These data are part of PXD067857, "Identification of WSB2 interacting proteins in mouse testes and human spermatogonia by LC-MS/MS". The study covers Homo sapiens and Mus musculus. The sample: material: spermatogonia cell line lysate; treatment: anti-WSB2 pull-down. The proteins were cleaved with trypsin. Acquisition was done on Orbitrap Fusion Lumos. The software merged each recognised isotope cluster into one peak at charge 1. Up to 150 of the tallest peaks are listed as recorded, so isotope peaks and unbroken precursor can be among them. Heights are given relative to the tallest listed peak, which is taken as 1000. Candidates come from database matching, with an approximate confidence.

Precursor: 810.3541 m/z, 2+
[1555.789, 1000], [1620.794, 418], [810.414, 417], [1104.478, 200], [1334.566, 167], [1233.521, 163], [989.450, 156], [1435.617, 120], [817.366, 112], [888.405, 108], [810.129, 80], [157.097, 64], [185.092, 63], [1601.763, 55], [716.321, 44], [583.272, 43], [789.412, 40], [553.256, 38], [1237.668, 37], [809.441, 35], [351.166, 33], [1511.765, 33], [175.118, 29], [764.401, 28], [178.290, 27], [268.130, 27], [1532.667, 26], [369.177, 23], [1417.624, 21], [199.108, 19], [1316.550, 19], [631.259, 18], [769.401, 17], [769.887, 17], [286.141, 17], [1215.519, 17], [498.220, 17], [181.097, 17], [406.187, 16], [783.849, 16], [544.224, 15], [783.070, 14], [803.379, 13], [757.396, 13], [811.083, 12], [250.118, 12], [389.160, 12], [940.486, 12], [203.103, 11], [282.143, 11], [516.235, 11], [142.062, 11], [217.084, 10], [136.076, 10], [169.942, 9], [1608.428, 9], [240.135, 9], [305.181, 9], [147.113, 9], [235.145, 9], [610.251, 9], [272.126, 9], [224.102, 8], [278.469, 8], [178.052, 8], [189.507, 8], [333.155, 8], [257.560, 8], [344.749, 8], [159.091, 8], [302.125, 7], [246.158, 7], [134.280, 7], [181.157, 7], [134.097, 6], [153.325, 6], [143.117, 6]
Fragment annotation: y1 +R at 175.118 | y2 +A at 246.158 | y3 +C(cam) at 406.187 | y8 at 989.450 | y9 +D at 1104.478 | y10 +E at 1233.521 | b2 +TP at 199.108 | b5 +TSE at 516.235 | b6 +D at 631.259 | y3-17 at 389.160 | y9-17(2+) at 544.224 | y10-18 at 1215.519 | b2-18 at 181.097 | b3-18 at 282.143 | b4-18 at 369.177 | b5-18 at 498.220 | PTS-18 internal at 268.130 | PTS internal at 286.141 | Imm-Y at 136.076
Proposed peptide: TPTSEDSAVYYC(cam)AR
P(correct): 70%
Also possible: TPSTEDSAVYYC(cam)AR, 30%
The order of two neighbouring residues is in doubt.
Neutral mass: 1618.694 Da